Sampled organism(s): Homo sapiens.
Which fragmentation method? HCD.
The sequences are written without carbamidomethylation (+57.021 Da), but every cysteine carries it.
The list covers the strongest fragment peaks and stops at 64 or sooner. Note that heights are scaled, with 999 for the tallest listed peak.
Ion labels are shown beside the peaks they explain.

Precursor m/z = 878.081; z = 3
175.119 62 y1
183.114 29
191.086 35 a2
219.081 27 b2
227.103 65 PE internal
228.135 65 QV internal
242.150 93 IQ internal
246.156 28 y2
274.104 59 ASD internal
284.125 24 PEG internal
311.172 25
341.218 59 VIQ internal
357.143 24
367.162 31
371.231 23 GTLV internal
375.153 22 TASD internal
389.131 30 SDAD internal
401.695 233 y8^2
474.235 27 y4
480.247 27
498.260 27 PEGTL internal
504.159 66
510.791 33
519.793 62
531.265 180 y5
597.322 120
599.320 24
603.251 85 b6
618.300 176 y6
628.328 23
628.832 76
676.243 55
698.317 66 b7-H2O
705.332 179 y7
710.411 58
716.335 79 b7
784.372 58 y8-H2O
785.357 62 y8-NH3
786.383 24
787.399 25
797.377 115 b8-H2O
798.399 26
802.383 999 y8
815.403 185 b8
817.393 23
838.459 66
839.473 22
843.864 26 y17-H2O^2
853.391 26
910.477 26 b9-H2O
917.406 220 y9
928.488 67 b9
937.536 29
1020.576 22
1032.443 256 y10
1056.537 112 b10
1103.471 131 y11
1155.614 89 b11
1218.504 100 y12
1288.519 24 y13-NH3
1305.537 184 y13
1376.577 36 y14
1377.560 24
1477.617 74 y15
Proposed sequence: MSPEGTLVIQVTASDADDPSSGNNAR (prob. 99%)
Modifications: none
Chemical formula: C106H174N32O44S
Calculated monoisotopic mass: 2631.2082 Da
From protein: Cadherin-19 (CDH19, Q9H159)
Neutral mass: 2631.221 Da